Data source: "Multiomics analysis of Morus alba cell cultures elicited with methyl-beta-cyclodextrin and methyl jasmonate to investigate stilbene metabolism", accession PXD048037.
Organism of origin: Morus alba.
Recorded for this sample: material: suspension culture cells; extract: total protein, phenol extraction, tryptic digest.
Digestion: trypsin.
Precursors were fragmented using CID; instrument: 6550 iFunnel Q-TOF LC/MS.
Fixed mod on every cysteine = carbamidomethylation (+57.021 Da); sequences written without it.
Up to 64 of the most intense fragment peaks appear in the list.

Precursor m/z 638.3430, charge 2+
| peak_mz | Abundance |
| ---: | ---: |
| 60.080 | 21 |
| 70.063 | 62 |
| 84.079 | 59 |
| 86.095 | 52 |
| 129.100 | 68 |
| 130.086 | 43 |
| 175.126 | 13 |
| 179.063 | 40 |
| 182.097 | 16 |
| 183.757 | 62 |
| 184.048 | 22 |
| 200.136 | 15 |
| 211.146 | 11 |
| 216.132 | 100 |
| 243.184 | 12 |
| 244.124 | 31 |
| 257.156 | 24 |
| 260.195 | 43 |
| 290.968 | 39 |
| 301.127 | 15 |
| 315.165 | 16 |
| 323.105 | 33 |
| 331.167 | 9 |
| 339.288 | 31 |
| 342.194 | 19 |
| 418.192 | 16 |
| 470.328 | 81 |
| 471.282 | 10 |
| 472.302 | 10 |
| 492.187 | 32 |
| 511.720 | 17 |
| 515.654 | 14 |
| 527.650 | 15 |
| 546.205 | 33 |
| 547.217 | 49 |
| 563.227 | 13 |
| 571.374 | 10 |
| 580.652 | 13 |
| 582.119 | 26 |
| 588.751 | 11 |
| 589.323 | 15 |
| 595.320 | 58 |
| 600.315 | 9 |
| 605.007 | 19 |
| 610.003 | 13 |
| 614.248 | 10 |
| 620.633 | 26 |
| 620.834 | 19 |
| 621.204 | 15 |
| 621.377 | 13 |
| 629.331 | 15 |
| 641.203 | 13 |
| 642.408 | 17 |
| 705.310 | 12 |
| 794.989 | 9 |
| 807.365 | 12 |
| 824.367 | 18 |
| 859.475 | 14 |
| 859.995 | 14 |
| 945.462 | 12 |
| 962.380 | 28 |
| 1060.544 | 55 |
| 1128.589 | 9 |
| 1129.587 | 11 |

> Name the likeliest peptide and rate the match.
SKDSSEATPLLK - 0.99

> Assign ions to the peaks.
70.063 = imm. P | 84.079 = imm. K-NH3 | 86.095 = imm. L/I | 129.100 = y1-H2O | 130.086 = y1-NH3 | 216.132 = b2 | 260.195 = y2 | 331.167 = b3 | 418.192 = b4 | 470.328 = y4 | 571.374 = y5 | 629.331 = prec-H2O++ | 642.408 = y6 | 705.310 = b7 | 1060.544 = y10 | 1129.587 = b11

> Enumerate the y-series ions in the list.
y2, y4, y5, y6 and y10.

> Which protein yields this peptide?
Mitochondrial pyruvate carrier (L484_012453, W9R8X9, Morus notabilis), residues 307 to 318.

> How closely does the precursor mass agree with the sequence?
theoretical_mz=638.3432; error=-0.3 ppm.